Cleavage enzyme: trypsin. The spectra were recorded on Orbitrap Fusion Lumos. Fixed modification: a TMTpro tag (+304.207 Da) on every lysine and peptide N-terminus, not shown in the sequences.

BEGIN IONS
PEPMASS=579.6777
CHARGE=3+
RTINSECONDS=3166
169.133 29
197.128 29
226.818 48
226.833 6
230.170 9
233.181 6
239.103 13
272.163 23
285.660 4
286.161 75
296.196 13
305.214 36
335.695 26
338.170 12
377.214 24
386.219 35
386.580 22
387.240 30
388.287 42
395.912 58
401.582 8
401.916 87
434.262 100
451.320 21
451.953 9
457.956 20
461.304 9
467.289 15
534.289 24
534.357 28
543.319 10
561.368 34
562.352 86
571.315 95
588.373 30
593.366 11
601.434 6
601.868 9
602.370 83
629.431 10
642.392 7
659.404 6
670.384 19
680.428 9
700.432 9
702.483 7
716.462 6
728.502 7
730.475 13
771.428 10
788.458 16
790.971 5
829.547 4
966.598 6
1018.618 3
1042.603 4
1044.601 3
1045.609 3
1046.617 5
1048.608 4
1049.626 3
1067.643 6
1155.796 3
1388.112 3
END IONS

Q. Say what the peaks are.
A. 239.103 [y2]; 338.170 [y3]; 534.289 [y5]; 966.598 [y6]; 1067.643 [y7]; 571.315 [b2]; 286.161 [b2 2+]; 670.384 [b3]; 335.695 [b3 2+]; 771.428 [b4]; 386.219 [b4 2+]; 602.370 [b5 2+]; 700.432 [b7 2+]; 1049.626 [y7-H2O]; 377.214 [b4-H2O 2+]; 593.366 [b5-H2O 2+]; 543.319 [a2]; 642.392 [a3]; 169.133 [int PV-CO]; 197.128 [int PV]; 296.196 [int PVV]; 534.357 [int TK]; 629.431 [int KPV]; 728.502 [int KPVV]; 730.475 [int VTKP]; 305.214 [cleaved tag]

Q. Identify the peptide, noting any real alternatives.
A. EHVTKPVVGY
Confidence: secure, 99%
Alternative assignments: n/a

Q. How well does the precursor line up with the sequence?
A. That is an error of -0.3 ppm, since the calculated m/z is 579.6779.

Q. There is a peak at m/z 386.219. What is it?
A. The peak at m/z 386.219 comes from b4 2+, that is, the first 4 residues (EHVT), charge 2+.